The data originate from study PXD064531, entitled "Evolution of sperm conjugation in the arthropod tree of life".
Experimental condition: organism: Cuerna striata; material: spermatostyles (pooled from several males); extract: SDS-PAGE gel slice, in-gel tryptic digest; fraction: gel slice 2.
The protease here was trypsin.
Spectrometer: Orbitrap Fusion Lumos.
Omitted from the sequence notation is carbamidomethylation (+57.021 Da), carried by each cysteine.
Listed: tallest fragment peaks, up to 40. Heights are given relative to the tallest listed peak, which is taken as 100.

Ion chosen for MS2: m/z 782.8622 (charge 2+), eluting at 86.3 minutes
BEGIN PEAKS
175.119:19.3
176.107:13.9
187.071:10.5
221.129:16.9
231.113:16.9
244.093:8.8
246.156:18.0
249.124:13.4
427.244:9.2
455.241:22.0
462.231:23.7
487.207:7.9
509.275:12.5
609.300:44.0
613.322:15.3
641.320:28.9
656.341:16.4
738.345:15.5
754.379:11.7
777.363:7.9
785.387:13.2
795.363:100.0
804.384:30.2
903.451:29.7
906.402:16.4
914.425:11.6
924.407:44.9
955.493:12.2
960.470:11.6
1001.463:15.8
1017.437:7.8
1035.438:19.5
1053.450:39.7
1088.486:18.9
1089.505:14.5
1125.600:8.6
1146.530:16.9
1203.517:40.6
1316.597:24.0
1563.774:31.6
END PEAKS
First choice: FTLDSSEEFGSAFK
Est. probability: 0.99
Modified residues: none; Intensity explained: 24%; Bond coverage: 8 of 13; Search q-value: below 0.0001; Protein: IQ motif and ubiquitin-like domain-containing protein (g.25500, A0A1B6H340); Residues whose order the peaks leave open: F1-T2, G10-K14
Matched peaks:
BEGIN PEAKS
175.119:19.3 "?"
176.107:13.9 "?"
187.071:10.5 "?"
221.129:16.9 "a2"
231.113:16.9 "b2-H2O"
244.093:8.8 "?"
246.156:18.0 "?"
249.124:13.4 "b2"
427.244:9.2 "?"
455.241:22.0 "?"
462.231:23.7 "?"
487.207:7.9 "?"
509.275:12.5 "y5"
609.300:44.0 "?"
613.322:15.3 "?"
641.320:28.9 "?"
656.341:16.4 "y6"
738.345:15.5 "?"
754.379:11.7 "?"
777.363:7.9 "?"
785.387:13.2 "y7"
795.363:100.0 "?"
804.384:30.2 "?"
903.451:29.7 "?"
906.402:16.4 "?"
914.425:11.6 "y8"
924.407:44.9 "?"
955.493:12.2 "?"
960.470:11.6 "?"
1001.463:15.8 "y9"
1017.437:7.8 "?"
1035.438:19.5 "?"
1053.450:39.7 "?"
1088.486:18.9 "y10"
1089.505:14.5 "?"
1125.600:8.6 "?"
1146.530:16.9 "?"
1203.517:40.6 "y11"
1316.597:24.0 "y12"
1563.774:31.6 "?"
END PEAKS
Apparently also in the isolation window: AFVHWYVGEGM(+15.99)EEGEFSEAR, 3+, precursor 782.68. Ions: y1 175.119, y2 246.156, b4 455.241, y4 462.231, y5 609.300, b5 641.320, y6 738.345, y7 795.363, b6 804.384, b7 903.451, y8 924.407, b8 960.470, y9 1053.450